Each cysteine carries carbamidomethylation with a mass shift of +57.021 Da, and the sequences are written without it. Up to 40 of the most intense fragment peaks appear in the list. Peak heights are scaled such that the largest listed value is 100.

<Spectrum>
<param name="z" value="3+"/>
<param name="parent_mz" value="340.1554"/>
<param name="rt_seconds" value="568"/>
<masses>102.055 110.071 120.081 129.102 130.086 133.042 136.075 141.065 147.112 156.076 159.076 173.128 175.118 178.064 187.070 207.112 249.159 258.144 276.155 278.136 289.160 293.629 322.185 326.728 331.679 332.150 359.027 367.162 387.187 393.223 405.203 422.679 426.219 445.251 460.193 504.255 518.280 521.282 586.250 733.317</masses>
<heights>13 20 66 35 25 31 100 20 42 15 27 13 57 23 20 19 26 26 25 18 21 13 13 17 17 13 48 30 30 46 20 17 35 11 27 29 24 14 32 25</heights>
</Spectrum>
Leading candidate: VGEFCHNR
Confidence in the match: high, 99%
Modifications: only the fixed ones | Elemental formula: C42H63N15O13S | Monoisotopic mass: 1017.4450 Da | Mass error: -0.7 ppm | Bond coverage: 6 of 7 | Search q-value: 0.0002 | Order taken from the database: G2-E3
Peaks accounted for: 102.06 is Imm-E; 110.07 is Imm-H; 120.08 is Imm-F; 129.10 is a2; 133.04 is Imm-C(cam); 175.12 is y1; 258.14 is a3; 289.16 is y2; 293.63 is y4 2+; 367.16 is y5 2+; 426.22 is y3; 460.19 is y7 2+; 586.25 is y4; 733.32 is y5

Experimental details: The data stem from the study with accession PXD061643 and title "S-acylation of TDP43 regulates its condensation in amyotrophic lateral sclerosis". The sample originates from Homo sapiens. The sample: strain: SH-SY5Y; material: cells; genotype: TurboID-TDP43 C244A mutant; extract: streptavidin pull-down. Digestion: trypsin. Setup: Q Exactive, HCD.